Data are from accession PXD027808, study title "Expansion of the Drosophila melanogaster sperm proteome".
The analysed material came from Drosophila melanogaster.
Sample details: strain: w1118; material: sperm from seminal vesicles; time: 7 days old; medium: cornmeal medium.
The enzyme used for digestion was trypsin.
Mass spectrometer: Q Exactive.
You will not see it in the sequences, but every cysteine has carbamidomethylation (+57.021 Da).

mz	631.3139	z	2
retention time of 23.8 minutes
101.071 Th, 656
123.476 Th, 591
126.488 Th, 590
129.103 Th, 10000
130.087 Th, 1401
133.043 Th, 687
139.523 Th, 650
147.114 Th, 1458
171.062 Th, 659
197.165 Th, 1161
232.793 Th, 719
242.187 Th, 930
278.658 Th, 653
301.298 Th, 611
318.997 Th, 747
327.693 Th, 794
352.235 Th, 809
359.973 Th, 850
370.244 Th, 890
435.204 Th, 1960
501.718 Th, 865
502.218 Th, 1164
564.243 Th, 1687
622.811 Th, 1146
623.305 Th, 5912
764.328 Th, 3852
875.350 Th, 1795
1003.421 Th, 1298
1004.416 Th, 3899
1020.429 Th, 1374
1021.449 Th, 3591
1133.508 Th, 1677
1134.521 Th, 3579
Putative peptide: KLQQAEECQK
P(correct): 99%
Elemental formula: C51H88N16O19S
Precursor mass error: +0.0 ppm
Bonds covered: 7 of 9
Measured neutral mass: 1260.613 Da
Order not fixed by the main ion series: A5-E6, C8-Q9
Identified fragments:
* 147.114 = y1+
* 435.204 = y3+
* 564.243 = y4+
* 764.328 = y6+
* 1020.429 = y8+
* 1133.508 = y9+
* 242.187 = b2+
* 370.244 = b3+
* 129.103 = y1-H2O+
* 130.087 = y1-NH3+
* 875.350 = y7-NH3+
* 1003.421 = y8-NH3+
* 501.718 = y8-H2O++
* 502.218 = y8-NH3++
* 352.235 = b3-H2O+
* 622.811 = precursor-NH3++
* 101.071 = imm(Q)
* 133.043 = imm(C(cam))